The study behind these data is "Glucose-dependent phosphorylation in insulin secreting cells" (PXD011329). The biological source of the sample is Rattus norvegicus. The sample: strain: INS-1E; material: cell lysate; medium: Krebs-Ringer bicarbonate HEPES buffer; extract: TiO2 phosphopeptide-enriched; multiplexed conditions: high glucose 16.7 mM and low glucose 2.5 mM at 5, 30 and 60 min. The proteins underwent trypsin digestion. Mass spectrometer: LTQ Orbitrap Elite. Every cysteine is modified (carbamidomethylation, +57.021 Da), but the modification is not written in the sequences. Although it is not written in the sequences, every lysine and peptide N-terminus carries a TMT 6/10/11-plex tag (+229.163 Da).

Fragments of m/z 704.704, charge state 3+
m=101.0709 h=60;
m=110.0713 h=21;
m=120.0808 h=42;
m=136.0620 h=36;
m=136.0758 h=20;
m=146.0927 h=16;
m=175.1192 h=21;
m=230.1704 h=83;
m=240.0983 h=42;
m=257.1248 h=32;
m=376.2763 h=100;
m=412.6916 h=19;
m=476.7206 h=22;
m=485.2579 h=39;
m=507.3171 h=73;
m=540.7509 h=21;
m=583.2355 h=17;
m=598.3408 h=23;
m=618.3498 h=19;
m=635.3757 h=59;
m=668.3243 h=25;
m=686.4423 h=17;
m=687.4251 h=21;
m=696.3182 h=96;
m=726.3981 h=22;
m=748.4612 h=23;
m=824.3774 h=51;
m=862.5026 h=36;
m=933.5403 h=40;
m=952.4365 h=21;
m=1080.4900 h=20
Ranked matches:
* DS(ph)AIQQQVANLQMK 99%
Formula: C81[13C]8H153N22[15N]2O30PS | Order not fixed by the main ion series: D1-A3
Ions assigned:
m=101.0709 h=60 (immonium Q);
m=110.0713 h=21 (?);
m=120.0808 h=42 (?);
m=136.0620 h=36 (?);
m=136.0758 h=20 (?);
m=146.0927 h=16 (?);
m=175.1192 h=21 (?);
m=230.1704 h=83 (intact tag);
m=240.0983 h=42 (?);
m=257.1248 h=32 (internal QQ);
m=376.2763 h=100 (y1);
m=412.6916 h=19 (?);
m=476.7206 h=22 (?);
m=485.2579 h=39 (b3-H3PO4);
m=507.3171 h=73 (y2);
m=540.7509 h=21 (?);
m=583.2355 h=17 (b3);
m=598.3408 h=23 (b4-H3PO4);
m=618.3498 h=19 (y3-NH3);
m=635.3757 h=59 (y3);
m=668.3243 h=25 (a4);
m=686.4423 h=17 (?);
m=687.4251 h=21 (?);
m=696.3182 h=96 (b4);
m=726.3981 h=22 (b5-H3PO4);
m=748.4612 h=23 (y4);
m=824.3774 h=51 (b5);
m=862.5026 h=36 (y5);
m=933.5403 h=40 (y6);
m=952.4365 h=21 (b6);
m=1080.4900 h=20 (b7)